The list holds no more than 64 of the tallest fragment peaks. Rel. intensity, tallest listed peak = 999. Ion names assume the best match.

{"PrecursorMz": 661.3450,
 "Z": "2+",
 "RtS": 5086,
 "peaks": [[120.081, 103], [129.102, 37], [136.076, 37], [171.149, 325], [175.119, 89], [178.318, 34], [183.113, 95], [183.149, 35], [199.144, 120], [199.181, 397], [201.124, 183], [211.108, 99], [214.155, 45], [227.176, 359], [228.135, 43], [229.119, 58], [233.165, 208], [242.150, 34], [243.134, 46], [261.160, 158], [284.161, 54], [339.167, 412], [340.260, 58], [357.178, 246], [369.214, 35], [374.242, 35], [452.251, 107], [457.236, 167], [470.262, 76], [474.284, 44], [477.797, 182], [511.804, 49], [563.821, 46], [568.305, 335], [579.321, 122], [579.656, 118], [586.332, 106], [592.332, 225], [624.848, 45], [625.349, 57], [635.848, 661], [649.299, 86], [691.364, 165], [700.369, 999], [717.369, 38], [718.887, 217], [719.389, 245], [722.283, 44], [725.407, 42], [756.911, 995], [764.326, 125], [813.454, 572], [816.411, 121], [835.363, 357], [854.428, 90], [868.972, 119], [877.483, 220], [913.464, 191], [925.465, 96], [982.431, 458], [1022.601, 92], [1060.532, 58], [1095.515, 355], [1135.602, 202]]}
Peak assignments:
- y3+ +LNK, 374.242
- y5+ +C(+57.02)D, 649.299
- y6+ +D, 764.326
- y7+ +A, 835.363
- y8+ +F, 982.431
- y9+ +I, 1095.515
- b2+ +LI, 227.176
- b3+ +I, 340.260
- y1-H2O+, 129.102
- a2+, 199.181
- imm F, 120.081
What it could be:
* LIIFADC(+57.02)DLNK, 99%
Mass error: +0.5 ppm | Explained intensity: 20% | Cleavages seen: 6 of 10 | Protein: Cytosolic 10-formyltetrahydrofolate dehydrogenase (ALDH1L1, O75891) | Protein positions: 680-690 | Cleavage: one end was not made by the enzyme | Residues whose order the peaks leave open: C7-D8, L9-K11

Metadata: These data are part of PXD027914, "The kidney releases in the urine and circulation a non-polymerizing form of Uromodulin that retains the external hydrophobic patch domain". Organism: Homo sapiens. Experimental condition: method: Orbitrap Fusion Lumos, trypsin digest, EThcD. The proteins had been digested by trypsin. The technique used to fragment the peptides was HCD.